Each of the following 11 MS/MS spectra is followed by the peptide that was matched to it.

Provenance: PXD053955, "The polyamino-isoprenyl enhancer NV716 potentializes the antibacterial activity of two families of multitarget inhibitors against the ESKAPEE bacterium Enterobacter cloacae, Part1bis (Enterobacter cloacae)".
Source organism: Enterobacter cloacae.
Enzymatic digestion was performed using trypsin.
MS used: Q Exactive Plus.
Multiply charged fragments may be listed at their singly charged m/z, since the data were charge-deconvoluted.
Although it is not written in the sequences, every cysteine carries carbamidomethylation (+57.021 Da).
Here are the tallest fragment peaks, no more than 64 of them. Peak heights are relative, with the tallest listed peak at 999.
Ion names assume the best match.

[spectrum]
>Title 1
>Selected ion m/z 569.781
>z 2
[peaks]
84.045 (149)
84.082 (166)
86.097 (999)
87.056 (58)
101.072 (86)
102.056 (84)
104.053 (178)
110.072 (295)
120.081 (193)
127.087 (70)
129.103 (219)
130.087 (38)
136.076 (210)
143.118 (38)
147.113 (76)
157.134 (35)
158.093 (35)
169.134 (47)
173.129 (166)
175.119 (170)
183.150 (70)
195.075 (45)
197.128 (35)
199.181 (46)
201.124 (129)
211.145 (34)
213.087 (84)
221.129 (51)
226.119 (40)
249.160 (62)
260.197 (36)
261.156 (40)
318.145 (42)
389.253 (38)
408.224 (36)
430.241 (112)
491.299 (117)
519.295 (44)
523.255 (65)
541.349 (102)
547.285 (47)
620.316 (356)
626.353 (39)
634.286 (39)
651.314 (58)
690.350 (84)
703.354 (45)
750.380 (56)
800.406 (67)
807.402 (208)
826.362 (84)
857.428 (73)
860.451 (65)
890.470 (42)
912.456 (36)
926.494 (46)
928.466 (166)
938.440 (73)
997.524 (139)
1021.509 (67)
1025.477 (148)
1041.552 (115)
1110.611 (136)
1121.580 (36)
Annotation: 147.113 [y1 +K] | 261.156 [y2 +N] | 408.224 [y3 +F] | 523.255 [y4 +D] | 651.314 [y5 +Q] | 750.380 [y6 +V] | 807.402 [y7 +G] | 938.440 [y8 +M] | 1025.477 [y9 +S] | 201.124 [b2 +LS] | 129.103 [y1-H2O] | 130.087 [y1-NH3] | 634.286 [y5-NH3] | 173.129 [a2] | 84.045 [immonium Q-NH3] | 84.082 [immonium K-NH3] | 86.097 [immonium L/I] | 87.056 [immonium N] | 101.072 [immonium Q] | 104.053 [immonium M] | 120.081 [immonium F]
Possible identities:
* LSMGVQDFNK, 99%
PTMs: none; Calculated mass: 1137.5488 Da

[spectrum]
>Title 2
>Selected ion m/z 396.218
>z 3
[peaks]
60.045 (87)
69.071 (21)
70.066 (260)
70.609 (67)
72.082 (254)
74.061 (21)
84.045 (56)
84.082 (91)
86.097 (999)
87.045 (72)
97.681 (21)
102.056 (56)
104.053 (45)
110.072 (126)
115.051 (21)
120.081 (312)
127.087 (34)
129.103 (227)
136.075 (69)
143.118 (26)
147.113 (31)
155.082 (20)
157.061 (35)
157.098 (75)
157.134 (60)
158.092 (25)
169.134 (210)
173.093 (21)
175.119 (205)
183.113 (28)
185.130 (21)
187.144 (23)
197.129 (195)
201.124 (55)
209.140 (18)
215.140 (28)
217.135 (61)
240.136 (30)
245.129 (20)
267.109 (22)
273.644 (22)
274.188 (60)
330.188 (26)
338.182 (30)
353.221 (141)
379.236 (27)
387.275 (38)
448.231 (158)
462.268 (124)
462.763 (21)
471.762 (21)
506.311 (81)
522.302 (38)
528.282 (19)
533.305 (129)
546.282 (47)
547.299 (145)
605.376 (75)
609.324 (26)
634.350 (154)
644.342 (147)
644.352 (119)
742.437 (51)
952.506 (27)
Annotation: 175.119 [y1 +R] | 506.311 [y4 +FAI] | 605.376 [y5 +V] | 742.437 [y6 +H] | 471.762 [y8++ +AE] | 245.129 [b2 +LM] | 158.092 [y1-NH3] | 462.763 [y8-H2O++] | 528.282 [y9-H2O++] | 217.135 [a2] | 157.134 [int AI-CO] | 185.130 [int AI] | 267.109 [int EH] | 72.082 [immonium V] | 84.045 [immonium E-H2O] | 86.097 [immonium L/I] | 102.056 [immonium E] | 104.053 [immonium M] | 110.072 [immonium H] | 120.081 [immonium F]
Possible identities:
* LMAEHVFAIR, 95%
PTMs: none; Calculated mass: 1185.6328 Da

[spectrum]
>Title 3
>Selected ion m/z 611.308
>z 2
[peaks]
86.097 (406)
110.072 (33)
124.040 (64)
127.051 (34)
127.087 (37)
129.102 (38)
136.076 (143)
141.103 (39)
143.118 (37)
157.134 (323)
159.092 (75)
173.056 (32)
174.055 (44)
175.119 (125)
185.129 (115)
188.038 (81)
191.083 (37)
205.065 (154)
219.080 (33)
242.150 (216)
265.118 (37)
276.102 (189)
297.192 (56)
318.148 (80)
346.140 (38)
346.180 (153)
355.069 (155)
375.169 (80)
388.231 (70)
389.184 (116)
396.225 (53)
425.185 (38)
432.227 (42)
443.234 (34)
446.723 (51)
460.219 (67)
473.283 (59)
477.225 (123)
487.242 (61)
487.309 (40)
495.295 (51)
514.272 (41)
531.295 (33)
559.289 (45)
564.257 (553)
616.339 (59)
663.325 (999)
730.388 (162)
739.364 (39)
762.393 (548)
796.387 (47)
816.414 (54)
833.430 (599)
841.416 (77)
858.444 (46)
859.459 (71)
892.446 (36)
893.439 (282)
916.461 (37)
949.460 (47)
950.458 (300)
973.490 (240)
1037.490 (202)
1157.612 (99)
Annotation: 175.119 [y1 +R] | 346.180 [y4 +GGG] | 477.225 [y5 +M] | 564.257 [y6 +S] | 663.325 [y7 +V] | 762.393 [y8 +V] | 833.430 [y9 +A] | 1037.490 [y11 +GM(ox)] | 185.129 [b2 +AL] | 242.150 [b3 +G] | 389.184 [b4 +M(ox)] | 460.219 [b5 +A] | 559.289 [b6 +V] | 973.490 [y11-CH4SO] | 396.225 [b5-CH4SO] | 495.295 [b6-CH4SO] | 157.134 [a2] | 432.227 [a5] | 531.295 [a6] | 191.083 [int M(ox)A-CO] | 205.065 [int GM(ox)] | 219.080 [int M(ox)A] | 276.102 [int GM(ox)A] | 318.148 [int LGM(ox)] | 375.169 [int GM(ox)AV] | 86.097 [immonium L/I]
Possible identities:
* ALGM(ox)AVVSMGGGR, 99%
PTMs: oxidation on M4; Calculated mass: 1220.6006 Da

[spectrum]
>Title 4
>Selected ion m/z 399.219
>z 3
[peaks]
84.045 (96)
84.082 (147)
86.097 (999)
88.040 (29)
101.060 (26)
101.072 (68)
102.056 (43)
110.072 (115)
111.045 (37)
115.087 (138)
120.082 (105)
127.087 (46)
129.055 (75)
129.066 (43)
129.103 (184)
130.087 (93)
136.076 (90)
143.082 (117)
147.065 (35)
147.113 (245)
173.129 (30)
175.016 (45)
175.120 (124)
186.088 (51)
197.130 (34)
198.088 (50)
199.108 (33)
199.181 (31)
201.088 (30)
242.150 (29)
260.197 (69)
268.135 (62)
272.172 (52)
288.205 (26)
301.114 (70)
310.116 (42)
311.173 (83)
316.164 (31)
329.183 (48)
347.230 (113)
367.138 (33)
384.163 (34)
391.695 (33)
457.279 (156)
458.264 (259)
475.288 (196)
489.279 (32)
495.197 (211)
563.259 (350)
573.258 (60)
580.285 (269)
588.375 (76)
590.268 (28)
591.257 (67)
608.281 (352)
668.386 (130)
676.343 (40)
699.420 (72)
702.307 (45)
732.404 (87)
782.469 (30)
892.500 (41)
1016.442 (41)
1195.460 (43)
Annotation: 147.113 [y1 +K] | 260.197 [y2 +I] | 347.230 [y3 +S] | 475.288 [y4 +Q] | 588.375 [y5 +I] | 310.116 [b3 +GDH] | 367.138 [b4 +G] | 495.197 [b5 +Q] | 608.281 [b6 +L] | 129.103 [y1-H2O] | 130.087 [y1-NH3] | 457.279 [y4-H2O] | 458.264 [y4-NH3] | 590.268 [b6-H2O] | 591.257 [b6-NH3] | 580.285 [a6] | 186.088 [int GQ] | 242.150 [int QL] | 311.173 [int IQS-H2O] | 329.183 [int IQS] | 84.045 [immonium Q-NH3] | 84.082 [immonium K-NH3] | 86.097 [immonium L/I] | 88.040 [immonium D] | 101.072 [immonium Q] | 110.072 [immonium H]
Possible identities:
* GDHGQLIQSIK, 99%
PTMs: none; Calculated mass: 1194.6357 Da

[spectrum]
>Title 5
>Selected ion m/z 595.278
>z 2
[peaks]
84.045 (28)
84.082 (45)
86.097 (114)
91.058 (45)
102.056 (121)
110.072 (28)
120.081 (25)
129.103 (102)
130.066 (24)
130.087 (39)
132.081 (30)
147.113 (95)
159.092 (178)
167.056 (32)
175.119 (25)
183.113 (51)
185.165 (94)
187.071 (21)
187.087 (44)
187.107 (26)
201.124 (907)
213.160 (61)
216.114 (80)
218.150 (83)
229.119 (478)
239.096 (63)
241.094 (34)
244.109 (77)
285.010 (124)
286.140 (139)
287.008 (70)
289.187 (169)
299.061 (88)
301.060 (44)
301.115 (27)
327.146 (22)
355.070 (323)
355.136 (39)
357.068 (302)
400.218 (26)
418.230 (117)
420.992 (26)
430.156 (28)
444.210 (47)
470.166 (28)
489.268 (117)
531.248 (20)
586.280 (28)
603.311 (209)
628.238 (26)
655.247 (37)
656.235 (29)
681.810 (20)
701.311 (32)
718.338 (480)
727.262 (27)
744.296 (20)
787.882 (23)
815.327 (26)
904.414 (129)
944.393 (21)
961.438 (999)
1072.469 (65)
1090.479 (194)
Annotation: 147.113 [y1 +K] | 218.150 [y2 +A] | 289.187 [y3 +A] | 418.230 [y4 +E] | 489.268 [y5 +A] | 603.311 [y6 +N] | 718.338 [y7 +D] | 904.414 [y8 +W] | 961.438 [y9 +G] | 1090.479 [y10 +E] | 229.119 [b2 +VE] | 286.140 [b3 +G] | 129.103 [y1-H2O] | 130.087 [y1-NH3] | 400.218 [y4-H2O] | 701.311 [y7-NH3] | 1072.469 [y10-H2O] | 201.124 [a2] | 187.071 [int EG] | 216.114 [int GW-CO] | 244.109 [int GW] | 301.115 [int DNA] | 430.156 [int DNAE] | 84.045 [immonium E-H2O] | 84.082 [immonium K-NH3] | 102.056 [immonium E] | 159.092 [immonium W]
Possible identities:
* VEGWDNAEAAK, 99%
PTMs: none; Calculated mass: 1188.5411 Da

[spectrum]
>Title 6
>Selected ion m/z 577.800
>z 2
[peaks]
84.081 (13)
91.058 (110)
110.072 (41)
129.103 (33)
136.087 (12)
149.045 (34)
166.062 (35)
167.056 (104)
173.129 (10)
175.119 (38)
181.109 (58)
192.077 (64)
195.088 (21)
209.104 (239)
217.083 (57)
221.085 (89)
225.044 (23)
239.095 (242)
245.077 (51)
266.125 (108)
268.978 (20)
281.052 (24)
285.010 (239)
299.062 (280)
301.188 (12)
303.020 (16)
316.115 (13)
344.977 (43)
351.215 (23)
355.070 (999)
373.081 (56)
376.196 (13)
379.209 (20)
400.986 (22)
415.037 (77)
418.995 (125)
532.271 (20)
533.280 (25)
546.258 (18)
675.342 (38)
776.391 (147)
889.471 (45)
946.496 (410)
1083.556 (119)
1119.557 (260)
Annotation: 175.119 [y1 +R] | 376.196 [y3 +NS] | 675.342 [y6 +VAE] | 776.391 [y7 +T] | 889.471 [y8 +I] | 946.496 [y9 +G] | 1083.556 [y10 +H] | 209.104 [b2 +AH] | 266.125 [b3 +G] | 379.209 [b4 +I] | 533.280 [y10-H2O++] | 181.109 [a2] | 351.215 [a4] | 110.072 [immonium H]
Possible identities:
* AHGITVAENSR, 99%
PTMs: none; Calculated mass: 1153.5840 Da

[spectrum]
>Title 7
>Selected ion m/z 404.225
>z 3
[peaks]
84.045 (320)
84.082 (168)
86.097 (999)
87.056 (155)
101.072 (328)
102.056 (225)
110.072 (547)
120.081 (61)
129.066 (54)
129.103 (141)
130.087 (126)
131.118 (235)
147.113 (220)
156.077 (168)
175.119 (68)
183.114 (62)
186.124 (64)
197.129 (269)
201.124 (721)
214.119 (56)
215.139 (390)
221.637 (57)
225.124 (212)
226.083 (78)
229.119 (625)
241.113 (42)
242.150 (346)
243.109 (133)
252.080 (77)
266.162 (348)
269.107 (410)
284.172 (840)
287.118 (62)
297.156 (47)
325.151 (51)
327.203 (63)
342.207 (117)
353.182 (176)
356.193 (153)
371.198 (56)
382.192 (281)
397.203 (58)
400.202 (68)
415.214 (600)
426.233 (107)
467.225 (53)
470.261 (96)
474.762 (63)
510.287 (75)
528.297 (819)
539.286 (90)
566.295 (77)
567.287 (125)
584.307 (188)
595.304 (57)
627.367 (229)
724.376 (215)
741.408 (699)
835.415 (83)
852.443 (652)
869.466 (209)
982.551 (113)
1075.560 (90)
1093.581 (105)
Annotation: 147.113 [y1 +K] | 284.172 [y2 +H] | 415.214 [y3 +M] | 528.297 [y4 +L] | 627.367 [y5 +V] | 741.408 [y6 +N] | 869.466 [y7 +Q] | 982.551 [y8 +L] | 229.119 [b2 +VE] | 342.207 [b3 +L] | 470.261 [b4 +Q] | 584.307 [b5 +N] | 129.103 [y1-H2O] | 130.087 [y1-NH3] | 266.162 [y2-H2O] | 397.203 [y3-H2O] | 510.287 [y4-H2O] | 724.376 [y6-NH3] | 852.443 [y7-NH3] | 1093.581 [y9-H2O] | 566.295 [b5-H2O] | 201.124 [a2] | 186.124 [int NV-CO] | 214.119 [int NV] | 241.113 [int MH-CO] | 242.150 [int LQ] | 243.109 [int QN] | 269.107 [int MH] | 327.203 [int NVL] | 356.193 [int LQN] | 382.192 [int LMH] | 84.045 [immonium E-H2O] | 84.082 [immonium K-NH3] | 86.097 [immonium L/I] | 87.056 [immonium N] | 101.072 [immonium Q] | 102.056 [immonium E] | 110.072 [immonium H]
Possible identities:
* VELQNVLMHK, 99%
PTMs: none; Calculated mass: 1209.6540 Da

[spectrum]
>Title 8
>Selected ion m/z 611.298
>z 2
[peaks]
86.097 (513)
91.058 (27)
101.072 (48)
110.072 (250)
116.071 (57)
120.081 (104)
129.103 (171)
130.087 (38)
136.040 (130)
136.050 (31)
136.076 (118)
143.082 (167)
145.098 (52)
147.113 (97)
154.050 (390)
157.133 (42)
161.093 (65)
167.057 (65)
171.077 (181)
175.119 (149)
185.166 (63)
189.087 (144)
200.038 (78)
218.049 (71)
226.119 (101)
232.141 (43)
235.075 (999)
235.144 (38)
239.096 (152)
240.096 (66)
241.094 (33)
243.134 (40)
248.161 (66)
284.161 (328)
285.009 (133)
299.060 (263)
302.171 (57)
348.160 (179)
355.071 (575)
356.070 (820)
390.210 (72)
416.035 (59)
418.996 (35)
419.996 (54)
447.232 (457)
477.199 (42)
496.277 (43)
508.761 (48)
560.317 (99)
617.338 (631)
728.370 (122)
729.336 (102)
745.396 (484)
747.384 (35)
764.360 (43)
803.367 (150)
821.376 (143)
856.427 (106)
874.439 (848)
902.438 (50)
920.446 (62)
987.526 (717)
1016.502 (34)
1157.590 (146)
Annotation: 175.119 [y1 +R] | 232.141 [y2 +G] | 390.210 [y4 +GT] | 447.232 [y5 +G] | 560.317 [y6 +I] | 617.338 [y7 +G] | 745.396 [y8 +Q] | 874.439 [y9 +E] | 987.526 [y10 +I] | 235.075 [b2 +SM(ox)] | 348.160 [b3 +I] | 477.199 [b4 +E] | 728.370 [y8-NH3] | 856.427 [y9-H2O] | 171.077 [b2-CH4SO] | 284.161 [b3-CH4SO] | 243.134 [int IE] | 86.097 [immonium L/I] | 101.072 [immonium Q]
Possible identities:
* SM(ox)IEQGIGGTGR, 99%
PTMs: oxidation on M2; Calculated mass: 1220.5819 Da

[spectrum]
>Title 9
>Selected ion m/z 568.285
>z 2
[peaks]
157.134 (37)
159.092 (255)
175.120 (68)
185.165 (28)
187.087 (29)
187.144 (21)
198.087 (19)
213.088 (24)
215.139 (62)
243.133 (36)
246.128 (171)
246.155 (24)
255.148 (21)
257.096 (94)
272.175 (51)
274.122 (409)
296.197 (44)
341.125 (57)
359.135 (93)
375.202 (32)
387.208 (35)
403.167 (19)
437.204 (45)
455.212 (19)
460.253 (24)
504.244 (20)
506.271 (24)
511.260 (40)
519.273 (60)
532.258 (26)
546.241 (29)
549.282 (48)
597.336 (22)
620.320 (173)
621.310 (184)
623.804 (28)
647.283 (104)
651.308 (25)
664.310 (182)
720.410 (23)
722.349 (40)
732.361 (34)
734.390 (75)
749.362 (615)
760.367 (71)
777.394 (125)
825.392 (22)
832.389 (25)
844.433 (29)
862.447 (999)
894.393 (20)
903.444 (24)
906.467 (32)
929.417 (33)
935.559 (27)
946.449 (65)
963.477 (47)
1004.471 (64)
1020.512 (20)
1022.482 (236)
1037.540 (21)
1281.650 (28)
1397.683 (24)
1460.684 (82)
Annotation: 175.120 [y1 +R] | 246.155 [y2 +A] | 519.273 [y4 +CI] | 620.320 [y5 +T] | 749.362 [y6 +E] | 862.447 [y7 +I] | 1022.482 [y8 +C] | 274.122 [b2 +LC] | 387.208 [b3 +I] | 844.433 [y7-H2O] | 1004.471 [y8-H2O] | 246.128 [a2] | 215.139 [int IE-CO] | 243.133 [int IE] | 403.167 [int CIE]
Possible identities:
* LCIETCIAR, 99%
PTMs: only the fixed ones; Calculated mass: 1134.5526 Da

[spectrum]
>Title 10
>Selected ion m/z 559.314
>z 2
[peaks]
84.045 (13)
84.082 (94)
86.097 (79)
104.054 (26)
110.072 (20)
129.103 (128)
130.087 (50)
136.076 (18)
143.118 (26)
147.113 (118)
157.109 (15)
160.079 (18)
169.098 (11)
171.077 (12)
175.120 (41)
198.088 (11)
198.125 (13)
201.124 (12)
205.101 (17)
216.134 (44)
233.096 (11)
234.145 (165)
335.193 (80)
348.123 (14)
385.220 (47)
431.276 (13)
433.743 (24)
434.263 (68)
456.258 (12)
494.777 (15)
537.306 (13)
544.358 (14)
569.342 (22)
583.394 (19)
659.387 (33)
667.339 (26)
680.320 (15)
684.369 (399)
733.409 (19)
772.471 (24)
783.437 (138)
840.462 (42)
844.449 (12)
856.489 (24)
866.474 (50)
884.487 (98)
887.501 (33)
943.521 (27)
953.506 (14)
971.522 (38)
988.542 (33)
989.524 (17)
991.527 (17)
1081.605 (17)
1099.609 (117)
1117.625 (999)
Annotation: 147.113 [y1 +K] | 234.145 [y2 +S] | 335.193 [y3 +T] | 434.263 [y4 +V] | 733.409 [y7 +ALD] | 385.220 [b3 +RID] | 456.258 [b4 +A] | 569.342 [b5 +L] | 684.369 [b6 +D] | 783.437 [b7 +V] | 884.487 [b8 +T] | 971.522 [b9 +S] | 129.103 [y1-H2O] | 130.087 [y1-NH3] | 216.134 [y2-H2O] | 667.339 [b6-NH3] | 866.474 [b8-H2O] | 433.743 [b8-H2O++] | 953.506 [b9-H2O] | 856.489 [a8] | 943.521 [a9] | 1117.625 [parent] | 201.124 [int VT] | 84.082 [immonium K-NH3] | 86.097 [immonium L/I]
Possible identities:
* RIDALDVTSK, 99%
PTMs: none; Calculated mass: 1116.6139 Da

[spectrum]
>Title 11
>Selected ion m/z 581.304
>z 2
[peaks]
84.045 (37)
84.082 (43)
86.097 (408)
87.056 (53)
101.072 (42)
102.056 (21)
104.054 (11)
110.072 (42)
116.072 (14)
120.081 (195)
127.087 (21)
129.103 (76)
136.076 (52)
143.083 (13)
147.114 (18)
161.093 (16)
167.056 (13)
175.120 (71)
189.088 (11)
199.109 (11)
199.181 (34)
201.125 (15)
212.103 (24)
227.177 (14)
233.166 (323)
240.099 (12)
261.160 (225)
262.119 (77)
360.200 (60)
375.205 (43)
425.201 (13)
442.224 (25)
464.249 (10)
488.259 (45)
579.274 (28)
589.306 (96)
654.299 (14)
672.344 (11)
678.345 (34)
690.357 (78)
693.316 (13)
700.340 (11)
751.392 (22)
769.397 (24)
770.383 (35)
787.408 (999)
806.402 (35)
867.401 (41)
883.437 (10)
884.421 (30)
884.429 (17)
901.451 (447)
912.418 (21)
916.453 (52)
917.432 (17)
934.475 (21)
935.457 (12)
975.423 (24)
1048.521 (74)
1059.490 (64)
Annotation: 175.120 [y1 +R] | 360.200 [y3 +GQ] | 488.259 [y4 +Q] | 589.306 [y5 +T] | 690.357 [y6 +T] | 787.408 [y7 +P] | 901.451 [y8 +N] | 1048.521 [y9 +F] | 261.160 [b2 +IF] | 375.205 [b3 +N] | 672.344 [y6-H2O] | 769.397 [y7-H2O] | 770.383 [y7-NH3] | 883.437 [y8-H2O] | 884.421 [y8-NH3] | 442.224 [y8-H2O++] | 233.166 [a2] | 199.109 [int PT] | 212.103 [int NP] | 262.119 [int FN] | 84.045 [immonium Q-NH3] | 86.097 [immonium L/I] | 87.056 [immonium N] | 101.072 [immonium Q] | 120.081 [immonium F]
Possible identities:
* IFNPTTQGQR, 99%
PTMs: none; Calculated mass: 1160.5938 Da